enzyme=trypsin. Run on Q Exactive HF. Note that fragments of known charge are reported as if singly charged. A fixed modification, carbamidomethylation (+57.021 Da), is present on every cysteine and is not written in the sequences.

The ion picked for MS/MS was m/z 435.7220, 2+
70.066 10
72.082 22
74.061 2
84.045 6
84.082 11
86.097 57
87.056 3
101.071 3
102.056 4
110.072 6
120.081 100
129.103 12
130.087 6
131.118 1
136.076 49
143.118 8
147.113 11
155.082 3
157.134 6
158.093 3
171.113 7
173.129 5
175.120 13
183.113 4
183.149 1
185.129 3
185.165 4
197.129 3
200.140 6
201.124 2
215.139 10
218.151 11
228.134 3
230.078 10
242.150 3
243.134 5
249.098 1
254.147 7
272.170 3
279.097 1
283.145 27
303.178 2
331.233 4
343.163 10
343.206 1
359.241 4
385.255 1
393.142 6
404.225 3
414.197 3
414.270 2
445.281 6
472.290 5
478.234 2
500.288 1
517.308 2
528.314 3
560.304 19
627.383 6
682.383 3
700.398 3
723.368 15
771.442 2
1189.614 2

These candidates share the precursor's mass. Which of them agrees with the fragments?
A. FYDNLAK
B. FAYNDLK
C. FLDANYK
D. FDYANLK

A, that is, FYDNLAK. The number of matched b and y ions is 6 for A, 2 for B, 2 for C and 3 for D.

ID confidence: 0.99
Ions assigned: imm. K-NH3 at 84.082, imm. L/I at 86.097, imm. N at 87.056, imm. F at 120.081, y1-H2O at 129.103, y1-NH3 at 130.087, imm. Y at 136.076, y1 at 147.113, int LA-CO at 157.134, int LA at 185.129, y2-H2O at 200.140, y2-NH3 at 201.124, y2 at 218.151, int NL at 228.134, int DN at 230.078, int YD at 279.097, a2 at 283.145, y3 at 331.233, int DNL at 343.163, int YDN at 393.142, int DNLA at 414.197, y4 at 445.281, y5 at 560.304, y6 at 723.368